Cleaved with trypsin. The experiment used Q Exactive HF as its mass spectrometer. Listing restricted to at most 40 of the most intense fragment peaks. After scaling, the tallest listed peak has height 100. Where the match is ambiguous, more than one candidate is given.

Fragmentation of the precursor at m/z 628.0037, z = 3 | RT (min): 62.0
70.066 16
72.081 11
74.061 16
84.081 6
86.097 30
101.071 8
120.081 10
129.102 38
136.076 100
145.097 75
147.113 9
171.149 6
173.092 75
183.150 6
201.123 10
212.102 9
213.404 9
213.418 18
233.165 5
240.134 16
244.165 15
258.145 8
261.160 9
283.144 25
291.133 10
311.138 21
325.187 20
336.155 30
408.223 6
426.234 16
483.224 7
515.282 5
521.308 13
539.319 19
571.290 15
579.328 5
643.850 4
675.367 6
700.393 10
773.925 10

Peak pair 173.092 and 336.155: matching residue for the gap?
For a gap of 163.063, the match is tyrosine (Y), with residue mass 163.063.

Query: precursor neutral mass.
1880.989 Da, which is the difference m/z − 1.00728 multiplied by 3.

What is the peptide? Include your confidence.
TAYFIEKPVGTGTVEAAK [very high, 99%]

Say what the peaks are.
147.113 -> y1 | 74.061 -> y1++ | 145.097 -> y3++ | 675.367 -> y7 | 515.282 -> y11++ | 579.328 -> y12++ | 643.850 -> y13++ | 700.393 -> y14++ | 773.925 -> y15++ | 173.092 -> b2 | 336.155 -> b3 | 483.224 -> b4 | 129.102 -> y1-H2O | 201.123 -> y2-NH3 | 233.165 -> internal-FI-CO | 240.134 -> internal-EK-H2O | 258.145 -> internal-EK | 261.160 -> internal-FI | 283.144 -> internal-YF-CO | 311.138 -> internal-YF | 70.066 -> imm. P | 72.081 -> imm. V | 84.081 -> imm. K-NH3 | 86.097 -> imm. L/I | 120.081 -> imm. F | 136.076 -> imm. Y

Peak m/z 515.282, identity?
Identity of m/z 515.282: y11++ - the last 11 residues (PVGTGTVEAAK), charge 2+.